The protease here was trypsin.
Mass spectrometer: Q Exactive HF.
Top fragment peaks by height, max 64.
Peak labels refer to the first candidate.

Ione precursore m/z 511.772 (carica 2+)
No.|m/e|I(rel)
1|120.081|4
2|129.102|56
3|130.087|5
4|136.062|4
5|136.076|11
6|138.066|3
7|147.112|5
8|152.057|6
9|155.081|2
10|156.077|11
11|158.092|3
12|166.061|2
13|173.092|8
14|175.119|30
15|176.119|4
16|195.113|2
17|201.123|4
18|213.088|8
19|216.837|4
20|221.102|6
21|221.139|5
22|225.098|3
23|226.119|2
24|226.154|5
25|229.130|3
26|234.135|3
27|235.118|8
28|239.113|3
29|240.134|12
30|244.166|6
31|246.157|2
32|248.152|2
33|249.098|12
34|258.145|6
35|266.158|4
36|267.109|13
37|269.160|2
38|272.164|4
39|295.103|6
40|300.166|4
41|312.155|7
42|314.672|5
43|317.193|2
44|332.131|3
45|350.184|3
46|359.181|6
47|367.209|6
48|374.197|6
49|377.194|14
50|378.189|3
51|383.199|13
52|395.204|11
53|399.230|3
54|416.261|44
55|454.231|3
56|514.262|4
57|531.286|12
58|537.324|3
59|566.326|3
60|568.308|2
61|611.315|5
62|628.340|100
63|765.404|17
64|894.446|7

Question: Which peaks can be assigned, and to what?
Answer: 175.119 -> y(1)+; 246.157 -> y(2)+; 317.193 -> y(3)+; 416.261 -> y(4)+; 531.286 -> y(5)+; 628.340 -> y(6)+; 314.672 -> y(6)++; 765.404 -> y(7)+; 383.199 -> y(7)++; 894.446 -> y(8)+; 258.145 -> b(2)+; 395.204 -> b(3)+; 158.092 -> y(1)-NH3+; 229.130 -> y(2)-NH3+; 300.166 -> y(3)-NH3+; 399.230 -> y(4)-NH3+; 514.262 -> y(5)-NH3+; 611.315 -> y(6)-NH3+; 374.197 -> y(7)-H2O++; 240.134 -> b(2)-H2O+; 377.194 -> b(3)-H2O+; 367.209 -> a(3)+; 213.088 -> internal PD; 235.118 -> internal HP; 239.113 -> internal EH-CO; 249.098 -> internal EH-H2O; 267.109 -> internal EH; 312.155 -> internal PDV; 454.231 -> internal PDVAA

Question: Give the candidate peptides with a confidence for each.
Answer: KEHPDVAAR
Reliability: secure
Competing matches: none found

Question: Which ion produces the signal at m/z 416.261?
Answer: m/z 416.261 is y(4)+: the last 4 residues (VAAR), charge 1+.

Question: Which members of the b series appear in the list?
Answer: b2 and b3.